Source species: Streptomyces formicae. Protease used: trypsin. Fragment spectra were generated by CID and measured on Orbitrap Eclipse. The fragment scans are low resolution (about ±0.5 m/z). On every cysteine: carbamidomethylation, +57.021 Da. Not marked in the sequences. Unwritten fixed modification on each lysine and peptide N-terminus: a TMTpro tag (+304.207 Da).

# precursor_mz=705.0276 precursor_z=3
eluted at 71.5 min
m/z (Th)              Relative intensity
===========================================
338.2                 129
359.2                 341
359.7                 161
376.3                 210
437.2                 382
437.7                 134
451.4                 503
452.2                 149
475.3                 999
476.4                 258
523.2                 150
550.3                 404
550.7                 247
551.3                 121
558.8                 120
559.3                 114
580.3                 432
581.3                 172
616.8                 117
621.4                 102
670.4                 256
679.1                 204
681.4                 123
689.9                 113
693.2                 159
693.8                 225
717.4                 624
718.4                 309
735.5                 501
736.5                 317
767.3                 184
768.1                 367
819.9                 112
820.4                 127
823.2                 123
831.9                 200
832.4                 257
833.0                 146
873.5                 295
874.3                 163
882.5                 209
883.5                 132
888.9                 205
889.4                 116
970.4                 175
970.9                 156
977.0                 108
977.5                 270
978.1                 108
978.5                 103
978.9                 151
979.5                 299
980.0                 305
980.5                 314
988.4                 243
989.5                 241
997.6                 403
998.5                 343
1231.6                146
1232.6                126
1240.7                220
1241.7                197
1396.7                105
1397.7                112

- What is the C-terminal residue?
  Arginine [R].

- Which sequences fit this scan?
  AVPYFDQDGVHEIYR [99%]

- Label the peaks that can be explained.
  y2 338.2
b1 376.3
y7(2+) 437.2
y3 451.4
y3+i 452.2
b2 475.3
b2+i 476.4
y9(2+) 558.8
y4 580.3
y4+i 581.3
y11(2+) or b10-18(2+) 689.9
y5 717.4
y5+i 718.4
b4 735.5
b11(2+) 767.3
y13(2+) 819.9
b12(2+) 832.4
y7 873.5
y7+i 874.3
b5 882.5
b5+i 883.5
b6-18 979.5
y8 988.4
b6 997.6
y10 1231.6
y10+i 1232.6
b8 1240.7
b8+i 1241.7
b10 1396.7
b10+i 1397.7

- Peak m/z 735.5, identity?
  Peak m/z 735.5 -> b4: the first 4 residues (AVPY), charge 1+.

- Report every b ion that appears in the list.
  b1, b2, b4, b5, b6, b8, b10, b11 and b12.

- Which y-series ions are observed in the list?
  y2, y3, y4, y5, y7, y8, y9, y10 and y13.

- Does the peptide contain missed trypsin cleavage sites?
  No missed sites.